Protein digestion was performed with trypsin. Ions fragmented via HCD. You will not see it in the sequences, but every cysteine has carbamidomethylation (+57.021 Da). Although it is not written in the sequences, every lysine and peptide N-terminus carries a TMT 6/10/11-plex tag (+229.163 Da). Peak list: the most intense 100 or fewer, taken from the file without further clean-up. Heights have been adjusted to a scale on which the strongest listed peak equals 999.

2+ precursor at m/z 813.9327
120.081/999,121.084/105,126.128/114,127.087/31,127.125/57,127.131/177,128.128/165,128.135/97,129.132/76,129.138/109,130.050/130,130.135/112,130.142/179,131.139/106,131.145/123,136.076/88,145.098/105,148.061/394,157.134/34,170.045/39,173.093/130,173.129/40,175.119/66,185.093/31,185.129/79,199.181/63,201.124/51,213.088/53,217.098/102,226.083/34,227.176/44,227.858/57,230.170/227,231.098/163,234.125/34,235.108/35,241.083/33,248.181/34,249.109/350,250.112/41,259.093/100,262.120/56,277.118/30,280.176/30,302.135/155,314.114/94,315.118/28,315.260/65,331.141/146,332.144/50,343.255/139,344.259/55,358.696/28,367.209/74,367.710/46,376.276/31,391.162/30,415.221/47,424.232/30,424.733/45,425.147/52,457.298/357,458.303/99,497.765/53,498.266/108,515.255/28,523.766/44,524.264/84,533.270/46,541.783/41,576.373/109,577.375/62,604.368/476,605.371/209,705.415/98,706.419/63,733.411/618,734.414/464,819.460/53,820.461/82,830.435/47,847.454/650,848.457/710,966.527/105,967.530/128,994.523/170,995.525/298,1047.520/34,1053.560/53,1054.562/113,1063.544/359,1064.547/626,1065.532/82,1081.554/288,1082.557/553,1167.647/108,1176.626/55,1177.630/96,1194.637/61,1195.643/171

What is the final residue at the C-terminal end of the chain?
E, that is, glutamate.

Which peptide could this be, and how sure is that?
LNFENFSLLATE - firm, 99%

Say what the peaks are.
120.081 → imm(F)
847.454 → b5
733.411 → b4
604.368 → b3
734.414 → b4 13C
148.061 → y1
1063.544 → b7-H2O
457.298 → b2
249.109 → y2
1081.554 → b7
230.170 → intact tag
605.371 → b3 13C
130.142 → reporter ion
127.131 → reporter ion
994.523 → b6
128.128 → reporter ion
231.098 → y2-H2O
302.135 → y3-H2O
343.255 → b1
173.093 → int. AT
130.050 → y1-H2O
967.530 → a6 13C
131.145 → reporter ion
126.128 → reporter ion
130.135 → reporter ion
576.373 → a3
129.138 → reporter ion
131.139 → reporter ion
966.527 → a6
121.084 → imm(F) 13C
145.098 → int. AT-CO
217.098 → int. FS-H2O
458.303 → b2 13C
705.415 → a4
128.135 → reporter ion
185.129 → int. LA
129.132 → reporter ion
315.260 → a1
706.419 → a4 13C
199.181 → int. LL-CO
577.375 → a3 13C
1194.637 → b8
127.125 → reporter ion
262.120 → int. NF
344.259 → b1 13C
1176.626 → b8-H2O
1053.560 → a7
819.460 → a5
201.124 → int. SL
415.221 → y4-H2O
227.176 → int. LL
250.112 → y2 13C
173.129 → int. SL-CO
235.108 → int. FS
234.125 → int. NF-CO
157.134 → int. LA-CO
391.162 → int. NFE
277.118 → int. FE

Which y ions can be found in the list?
y1 and y2.

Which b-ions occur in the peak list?
b1, b2, b3, b4, b5, b6, b7 and b8.